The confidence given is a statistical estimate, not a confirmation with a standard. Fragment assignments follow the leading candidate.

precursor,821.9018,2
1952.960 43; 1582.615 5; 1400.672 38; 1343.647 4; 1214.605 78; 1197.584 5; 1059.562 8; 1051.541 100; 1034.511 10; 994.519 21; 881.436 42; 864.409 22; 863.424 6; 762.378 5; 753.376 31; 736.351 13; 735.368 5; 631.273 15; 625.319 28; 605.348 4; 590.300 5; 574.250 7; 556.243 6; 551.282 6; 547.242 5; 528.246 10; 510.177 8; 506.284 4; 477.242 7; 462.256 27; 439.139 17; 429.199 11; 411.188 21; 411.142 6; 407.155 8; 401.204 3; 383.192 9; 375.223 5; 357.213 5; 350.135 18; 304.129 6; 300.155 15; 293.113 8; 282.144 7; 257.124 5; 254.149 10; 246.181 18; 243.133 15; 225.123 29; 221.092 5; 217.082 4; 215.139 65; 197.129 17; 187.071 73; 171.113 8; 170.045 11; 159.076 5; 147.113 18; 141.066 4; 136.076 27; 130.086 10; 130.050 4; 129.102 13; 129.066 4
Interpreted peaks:
y1	147.113
y2	246.181
y3	375.223
y4	462.256
y5	625.319
y6	753.376
y7	881.436
y8	994.519
y9	1051.541
y10	1214.605
y11	1343.647
y12	1400.672
b2	243.133
b3	300.155
b4	429.199
y1-H2O	129.102
y1-NH3	130.086
y3-H2O	357.213
y6-H2O	735.368
y6-NH3	736.351
y7-H2O	863.424
y7-NH3	864.409
y9-NH3	1034.511
y10-NH3	1197.584
b2-H2O	225.123
b3-H2O	282.144
b4-H2O	411.188
b5-H2O	574.250
b6-H2O	631.273
a2	215.139
a4	401.204
internal GE-CO	159.076
internal LG	171.113
internal GE	187.071
internal SE	217.082
internal YG	221.092
internal QQ	257.124
internal EY	293.113
internal GEY	350.135
internal GEYG	407.155
immonium Y	136.076
Call: ELGEYGLQQYSEVK
Conf.: 0.99
Mods: none
Chemical formula: C73H111N17O26
Calculated mass: 1641.7886 Da
Cleavages seen: 12 of 13
Source protein: Aldehyde dehydrogenase domain-containing protein (NEMVEDRAFT_v1g179476, A7RLS5)
Protein positions: 499-512
Observed mass: 1641.789 Da

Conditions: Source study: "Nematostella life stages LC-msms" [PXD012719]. Taxonomy: Nematostella vectensis. Protease used: trypsin. Data were collected on Q Exactive. Multiply charged fragments may be listed at their singly charged m/z, since the data were charge-deconvoluted.